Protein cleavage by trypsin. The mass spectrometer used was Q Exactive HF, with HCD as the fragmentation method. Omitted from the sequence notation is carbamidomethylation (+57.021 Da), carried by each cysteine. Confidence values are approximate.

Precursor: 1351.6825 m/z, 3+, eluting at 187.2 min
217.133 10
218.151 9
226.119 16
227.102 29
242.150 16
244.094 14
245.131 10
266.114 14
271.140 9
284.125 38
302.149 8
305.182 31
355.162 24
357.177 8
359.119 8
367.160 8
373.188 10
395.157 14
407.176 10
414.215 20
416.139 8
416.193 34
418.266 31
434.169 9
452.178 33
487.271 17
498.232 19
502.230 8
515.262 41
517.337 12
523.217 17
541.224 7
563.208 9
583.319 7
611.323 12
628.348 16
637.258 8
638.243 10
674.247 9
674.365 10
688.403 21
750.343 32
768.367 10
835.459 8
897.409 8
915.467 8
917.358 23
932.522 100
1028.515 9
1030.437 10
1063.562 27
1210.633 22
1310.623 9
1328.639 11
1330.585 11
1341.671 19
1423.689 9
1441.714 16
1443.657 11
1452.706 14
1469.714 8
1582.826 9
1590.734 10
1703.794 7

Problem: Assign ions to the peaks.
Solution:
  217.133 int(PF-CO)
  218.151 y2
  226.119 int(PQ)
  227.102 int(PE)
  242.150 int(LQ)
  244.094 int(DQ)
  245.131 int(PF)
  266.114 b3-H2O
  271.140 int(GNV)
  284.125 b3
  302.149 int(PFG)
  305.182 y3
  355.162 int(PQE)
  357.177 int(QDI)
  359.119 int(DQD)
  373.188 int(LQM)
  395.157 b4-H2O
  407.176 int(QMF)
  414.215 int(IYH)
  416.139 int(GDQD)
  416.193 int(PFGN)
  418.266 y4
  452.178 b5-H2O
  502.230 int(PQEF)
  515.262 int(PFGNV)
  517.337 y5
  523.217 b6-H2O
  541.224 b6
  628.348 int(PFGNVI)
  637.258 b7-H2O
  638.243 b7-NH3
  688.403 y7
  750.343 b8-H2O
  835.459 y8
  897.409 b9-H2O
  932.522 y9
  1028.515 b10
  1063.562 y10
  1210.633 y11
  1310.623 b12-H2O
  1328.639 b12
  1341.671 y12
  1423.689 b13-H2O
  1441.714 b13
  1452.706 y13-NH3
  1469.714 y13
  1582.826 y14

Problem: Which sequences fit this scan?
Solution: EGPEGANLFIYHLPQEFGDQDILQMFMPFGNVISAK
Reliability: 99%

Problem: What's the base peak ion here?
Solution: That's y9 at m/z 932.522, in other words the last 9 residues (PFGNVISAK), charge 1+.

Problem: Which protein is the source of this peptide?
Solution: RRM domain-containing protein (CELF2, A0ABI7XLR5), residues 451 to 486.

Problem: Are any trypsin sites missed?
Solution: None present.